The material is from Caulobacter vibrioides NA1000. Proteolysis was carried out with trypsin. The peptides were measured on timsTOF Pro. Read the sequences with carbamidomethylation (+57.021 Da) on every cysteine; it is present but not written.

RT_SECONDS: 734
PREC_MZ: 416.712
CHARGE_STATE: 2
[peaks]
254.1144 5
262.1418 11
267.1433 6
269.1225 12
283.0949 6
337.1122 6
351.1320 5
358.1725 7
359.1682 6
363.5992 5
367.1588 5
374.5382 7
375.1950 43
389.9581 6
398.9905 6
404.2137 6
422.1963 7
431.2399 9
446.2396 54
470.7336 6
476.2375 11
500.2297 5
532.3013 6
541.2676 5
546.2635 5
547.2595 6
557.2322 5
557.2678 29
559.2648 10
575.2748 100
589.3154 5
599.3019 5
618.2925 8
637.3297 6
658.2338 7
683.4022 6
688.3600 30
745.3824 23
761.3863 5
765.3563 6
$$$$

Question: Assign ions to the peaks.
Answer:
375.1950: y3
446.2396: y4
575.2748: y5
688.3600: y6
745.3824: y7
358.1725: y3-NH3
557.2678: y5-H2O

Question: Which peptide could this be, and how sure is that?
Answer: {"SGLEAAER": 0.99}

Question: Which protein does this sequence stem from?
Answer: Transcriptional regulator xylR (xylR, A0A0H3CCI6), residues 237 to 244.

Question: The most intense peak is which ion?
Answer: m/z 575.2748, ion y5, the last 5 residues (EAAER), charge 1+.

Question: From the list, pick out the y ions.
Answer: y3, y4, y5, y6 and y7.

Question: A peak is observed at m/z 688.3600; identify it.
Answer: The peak at m/z 688.3600 comes from y6, that is, the last 6 residues (LEAAER), charge 1+.